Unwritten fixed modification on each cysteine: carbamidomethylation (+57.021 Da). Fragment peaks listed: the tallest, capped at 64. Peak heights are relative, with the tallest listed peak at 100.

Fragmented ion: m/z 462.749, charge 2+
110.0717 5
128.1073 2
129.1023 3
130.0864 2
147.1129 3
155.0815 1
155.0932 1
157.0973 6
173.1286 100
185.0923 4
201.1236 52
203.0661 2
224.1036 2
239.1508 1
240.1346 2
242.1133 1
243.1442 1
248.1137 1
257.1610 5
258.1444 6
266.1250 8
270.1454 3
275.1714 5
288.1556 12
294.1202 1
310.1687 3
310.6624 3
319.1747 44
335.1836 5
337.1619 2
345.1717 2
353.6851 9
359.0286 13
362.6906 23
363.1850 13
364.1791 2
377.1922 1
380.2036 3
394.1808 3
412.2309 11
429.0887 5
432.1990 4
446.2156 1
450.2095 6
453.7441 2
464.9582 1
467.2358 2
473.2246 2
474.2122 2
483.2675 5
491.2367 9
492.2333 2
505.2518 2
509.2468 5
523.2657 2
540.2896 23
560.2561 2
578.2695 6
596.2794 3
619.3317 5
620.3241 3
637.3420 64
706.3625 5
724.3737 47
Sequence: SLSPGAHQK, 99%
Source protein: Myeloid differentiation primary response protein MyD88 (MYD88, Q99836); Species: Homo sapiens; Measured neutral mass: 923.483 Da
Marked peaks:
110.0717 5 imm(H)
128.1073 2 unassigned
129.1023 3 y1-H2O
130.0864 2 y1-NH3
147.1129 3 y1
155.0815 1 PG internal
155.0932 1 unassigned
157.0973 6 SP-CO internal
173.1286 100 a2
185.0923 4 SP internal
201.1236 52 b2
203.0661 2 unassigned
224.1036 2 SPG-H2O internal
239.1508 1 unassigned
240.1346 2 unassigned
242.1133 1 SPG internal
243.1442 1 unassigned
248.1137 1 unassigned
257.1610 5 y2-H2O
258.1444 6 y2-NH3
266.1250 8 HQ internal
270.1454 3 b3-H2O
275.1714 5 y2
288.1556 12 b3
294.1202 1 unassigned
310.1687 3 unassigned
310.6624 3 y6-NH3++
319.1747 44 y6++
335.1836 5 unassigned
337.1619 2 AHQ internal
345.1717 2 unassigned
353.6851 9 y7-H2O++
359.0286 13 unassigned
362.6906 23 y7++
363.1850 13 unassigned
364.1791 2 unassigned
377.1922 1 unassigned
380.2036 3 unassigned
394.1808 3 GAHQ internal
412.2309 11 y3
429.0887 5 unassigned
432.1990 4 unassigned
446.2156 1 unassigned
450.2095 6 unassigned
453.7441 2 precursor-H2O++
464.9582 1 unassigned
467.2358 2 unassigned
473.2246 2 unassigned
474.2122 2 unassigned
483.2675 5 y4
491.2367 9 PGAHQ internal
492.2333 2 unassigned
505.2518 2 unassigned
509.2468 5 unassigned
523.2657 2 y5-NH3
540.2896 23 y5
560.2561 2 unassigned
578.2695 6 unassigned
596.2794 3 unassigned
619.3317 5 unassigned
620.3241 3 unassigned
637.3420 64 y6
706.3625 5 y7-H2O
724.3737 47 y7

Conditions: organism=Homo sapiens. Ions fragmented via HCD.